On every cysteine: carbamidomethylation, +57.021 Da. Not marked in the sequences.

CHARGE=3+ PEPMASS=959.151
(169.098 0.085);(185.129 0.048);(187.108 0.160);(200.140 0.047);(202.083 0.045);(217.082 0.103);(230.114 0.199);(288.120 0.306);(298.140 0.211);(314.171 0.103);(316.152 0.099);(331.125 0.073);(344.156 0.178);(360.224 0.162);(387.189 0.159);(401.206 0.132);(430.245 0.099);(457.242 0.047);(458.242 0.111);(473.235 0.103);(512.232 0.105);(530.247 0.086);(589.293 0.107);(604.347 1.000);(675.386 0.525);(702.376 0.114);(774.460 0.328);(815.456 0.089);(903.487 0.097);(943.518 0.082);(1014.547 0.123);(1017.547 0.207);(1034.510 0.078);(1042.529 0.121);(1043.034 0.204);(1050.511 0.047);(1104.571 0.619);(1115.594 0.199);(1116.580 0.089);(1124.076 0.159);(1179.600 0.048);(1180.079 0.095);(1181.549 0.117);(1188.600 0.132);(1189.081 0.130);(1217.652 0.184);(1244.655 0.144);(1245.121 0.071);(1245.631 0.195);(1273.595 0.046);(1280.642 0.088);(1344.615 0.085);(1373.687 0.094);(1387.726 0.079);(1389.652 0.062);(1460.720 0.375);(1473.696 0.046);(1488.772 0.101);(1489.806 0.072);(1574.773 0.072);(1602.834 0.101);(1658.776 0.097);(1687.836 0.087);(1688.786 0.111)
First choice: VSEALEYGMVGHNTGLISNEVAPFGGVK, probability 99%
Modified residues: none
Bond coverage: 15 of 27
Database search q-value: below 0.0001
Protein: GabD, succinate-semialdehyde dehydrogenase (gabD, Q57BN6)
Organism: Brucella abortus
Labelled peaks:
169.098: b(2)-H2O
185.129: int. AL
187.108: b(2)
202.083: int. SN
217.082: int. SE
288.120: int. SEA
298.140: b(3)-H2O
314.171: int. EAL
316.152: b(3)
331.125: int. SNE
360.224: y(4)
387.189: b(4)
401.206: int. SEAL
458.242: int. PFGGV
604.347: y(6)
675.386: y(7)
774.460: y(8)
903.487: y(9)
1017.547: y(10)
1042.529: y(21)^2
1043.034: y(21)^2 iso1
1104.571: y(11)
1124.076: y(22)^2
1179.600: y(23)-H2O^2
1180.079: y(23)-NH3^2
1188.600: y(23)^2
1217.652: y(12)
1245.121: y(24)^2
1245.631: y(24)^2 iso1
1273.595: b(12)
1280.642: y(25)^2
1602.834: y(16)
1658.776: b(16)

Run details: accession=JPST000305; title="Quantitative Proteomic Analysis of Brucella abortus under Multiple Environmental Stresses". The sample was sourced from Brucella abortus. The protease here was trypsin. Mass spectrometer: Q Exactive.